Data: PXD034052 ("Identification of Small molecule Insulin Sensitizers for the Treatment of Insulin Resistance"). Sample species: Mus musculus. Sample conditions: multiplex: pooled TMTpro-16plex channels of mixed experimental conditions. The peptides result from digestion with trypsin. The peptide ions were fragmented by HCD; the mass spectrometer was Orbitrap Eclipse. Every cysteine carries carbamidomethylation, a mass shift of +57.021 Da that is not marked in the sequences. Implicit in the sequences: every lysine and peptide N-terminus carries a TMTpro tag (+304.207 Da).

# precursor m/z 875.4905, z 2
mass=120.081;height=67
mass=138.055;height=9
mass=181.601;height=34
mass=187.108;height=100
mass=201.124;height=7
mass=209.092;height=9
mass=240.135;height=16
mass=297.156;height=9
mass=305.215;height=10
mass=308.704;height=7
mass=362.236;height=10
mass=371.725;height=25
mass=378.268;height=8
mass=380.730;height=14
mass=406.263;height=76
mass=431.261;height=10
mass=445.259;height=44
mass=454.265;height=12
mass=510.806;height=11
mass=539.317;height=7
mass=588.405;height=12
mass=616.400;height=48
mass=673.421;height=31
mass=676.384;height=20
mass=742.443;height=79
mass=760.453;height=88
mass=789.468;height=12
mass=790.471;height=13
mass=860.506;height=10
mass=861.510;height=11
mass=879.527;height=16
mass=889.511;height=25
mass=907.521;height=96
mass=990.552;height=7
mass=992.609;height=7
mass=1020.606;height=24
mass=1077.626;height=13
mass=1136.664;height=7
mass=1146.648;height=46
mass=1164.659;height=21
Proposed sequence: TPIGSFLGSLASQPA [99%]
Chemical formula: C73[13C]7H129N17[15N]2O24
Monoisotopic mass: 1748.9633 Da
Precursor error: +1.8 ppm
Explained intensity: 74%
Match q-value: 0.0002
Protein match: Acetyl-CoA acetyltransferase, mitochondrial (Acat1, Q8QZT1)
Position in protein: 47-61
Order taken from the database: P2-I3, L10-Q13, P14-A15
Fragment matches: [(187.108, "y2"), (907.521, "b6"), (760.453, "b5"), (742.443, "b5-H2O"), (406.263, "b1"), (120.081, "F immonium"), (616.400, "b3"), (1146.648, "b9-H2O"), (673.421, "b4"), (889.511, "b6-H2O"), (1020.606, "b7"), (1164.659, "b9"), (879.527, "a6"), (1077.626, "b8"), (588.405, "a3"), (305.215, "tag ion"), (297.156, "y3-H2O"), (378.268, "a1"), (992.609, "a7"), (1136.664, "a9"), (201.124, "int. SL")]